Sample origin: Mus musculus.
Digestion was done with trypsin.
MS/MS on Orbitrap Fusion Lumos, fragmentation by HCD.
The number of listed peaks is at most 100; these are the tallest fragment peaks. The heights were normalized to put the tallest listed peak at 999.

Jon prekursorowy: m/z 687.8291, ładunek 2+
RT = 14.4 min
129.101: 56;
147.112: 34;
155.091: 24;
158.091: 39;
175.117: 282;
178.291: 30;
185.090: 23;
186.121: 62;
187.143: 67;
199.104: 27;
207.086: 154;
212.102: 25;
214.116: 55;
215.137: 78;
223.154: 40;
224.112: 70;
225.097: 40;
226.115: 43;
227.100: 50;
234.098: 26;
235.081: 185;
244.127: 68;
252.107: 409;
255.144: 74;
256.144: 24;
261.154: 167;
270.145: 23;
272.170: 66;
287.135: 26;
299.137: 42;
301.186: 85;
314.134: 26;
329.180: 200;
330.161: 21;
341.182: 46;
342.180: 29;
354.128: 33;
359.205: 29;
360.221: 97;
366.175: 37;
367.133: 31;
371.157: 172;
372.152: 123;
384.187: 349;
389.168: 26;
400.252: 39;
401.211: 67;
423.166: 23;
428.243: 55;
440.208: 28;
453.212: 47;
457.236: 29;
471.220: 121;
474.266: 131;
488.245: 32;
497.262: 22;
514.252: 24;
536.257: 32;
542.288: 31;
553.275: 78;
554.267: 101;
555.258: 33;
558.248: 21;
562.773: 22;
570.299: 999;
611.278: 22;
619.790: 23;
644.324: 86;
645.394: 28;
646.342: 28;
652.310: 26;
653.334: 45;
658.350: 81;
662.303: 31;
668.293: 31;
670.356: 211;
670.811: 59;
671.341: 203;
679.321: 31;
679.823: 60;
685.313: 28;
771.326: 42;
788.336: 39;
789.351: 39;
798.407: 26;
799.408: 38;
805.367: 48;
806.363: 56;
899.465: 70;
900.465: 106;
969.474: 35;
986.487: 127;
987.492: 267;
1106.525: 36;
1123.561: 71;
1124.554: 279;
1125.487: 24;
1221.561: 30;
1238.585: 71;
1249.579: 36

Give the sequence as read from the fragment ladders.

The precursor sits at m/z 687.8291 with charge 2+, so the neutral mass is 1373.644 Da.

The y ladder begins at 19.018 (water plus a proton) and is read from the C-terminus:
y1 175.117: +156.099 = R
y2 272.170: +97.053 = P
y3 359.205: +87.035 = S
y5 570.299: +211.094 = possibly N + P
y6 685.313: +115.014 = D
y7 798.407: +113.094 = L/I
y8 899.465: +101.058 = T
y9 986.487: +87.022 = S
y10 1123.561: +137.074 = H
Last y ion to MH+: 251.09 = possibly H + N

b series, N-terminal residue first, counted from a proton (1.007):
b2 252.107: +251.100 = possibly H + N
b3 389.168: +137.061 = H
b? 805.367: +416.199 = a gap that this step does not resolve

Reading, N- to C-terminus: [gap 251.100]HSTLD[gap 211.094]SPR (unresolved stretches are given as masses). Each L may be isoleucine.

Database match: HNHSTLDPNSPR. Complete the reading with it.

251.100: HN, 251.102 by calculation
211.094: PN, 211.096 by calculation
Calculated mass 1373.644 Da; observed 1373.644 Da.

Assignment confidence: 99%
Ions assigned: 158.091 y1-NH3, 175.117 y1, 224.112 a2, 234.098 b2-H2O, 235.081 b2-NH3, 252.107 b2, 255.144 y2-NH3, 272.170 y2, 342.180 y3-NH3, 359.205 y3, 371.157 b3-H2O, 389.168 b3, 553.275 y5-NH3, 570.299 y5, 668.293 y6-NH3, 679.321 precursor-NH3++, 685.313 y6, 788.336 b7-NH3, 798.407 y7, 805.367 b7, 899.465 y8, 969.474 y9-NH3, 986.487 y9, 1106.525 y10-NH3, 1123.561 y10